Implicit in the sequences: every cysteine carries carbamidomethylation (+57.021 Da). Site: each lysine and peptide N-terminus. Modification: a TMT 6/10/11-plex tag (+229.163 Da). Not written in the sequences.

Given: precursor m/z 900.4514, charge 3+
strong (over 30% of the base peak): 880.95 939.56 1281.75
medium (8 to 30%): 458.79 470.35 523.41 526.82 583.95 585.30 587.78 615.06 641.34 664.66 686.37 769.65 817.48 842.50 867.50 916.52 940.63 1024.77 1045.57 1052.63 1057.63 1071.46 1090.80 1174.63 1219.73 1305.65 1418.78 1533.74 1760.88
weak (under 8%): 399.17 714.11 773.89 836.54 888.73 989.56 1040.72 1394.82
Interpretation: ETIEDVEEMLN[Deamidated]NLPGVTSVHSR, strong; or ETIEDVEEMLNN[Deamidated]LPGVTSVHSR, very weak
Positional isomers that this scan does not fully resolve.
Modified residues: deamidation on N11
Molecular formula: C111[13C]4H188N29[15N]O42S
Precursor mass error: +0.0 ppm
Backbone bonds with an ion: 14 of 21
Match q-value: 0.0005
Order not fixed by the main ion series: E1-D5, G15-V16, S18-V19, S21-R22
Interpreted peaks, taking the likeliest candidate: y3 at 399.17, y5 at 585.30, y6 at 686.37, y8 at 842.50, y9 at 939.56, y9^2 at 470.35, y10 at 1052.63, y10^2 at 526.82, y11^2 at 583.95, y12 at 1281.75, y12^2 at 641.34, y13 at 1394.82, b5 at 817.48, b6 at 916.52, b6^2 at 458.79, b7 at 1045.57, b7^2 at 523.41, b8 at 1174.63, b9 at 1305.65, b10 at 1418.78, b11 at 1533.74, b13 at 1760.88, b13^2 at 880.95, b20^2 at 1219.73, y9 13C at 940.63

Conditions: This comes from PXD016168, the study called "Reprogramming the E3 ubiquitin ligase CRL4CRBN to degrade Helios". The sample comes from Homo sapiens. Sample details: run type: fraction series; strain: Jurkat; material: cells; health: T-cell acute lymphoblastic leukemia cell line; time: 4 hours; tmt channels: vehicle (DMSO) x3, ALV1 1 µM, ALV2 1 µM; fraction: 8. Enzymatic digestion was performed using trypsin. For these measurements the instrument was Orbitrap Fusion Lumos and fragmentation was done by CID. Fragment tolerance: 0.5 m/z.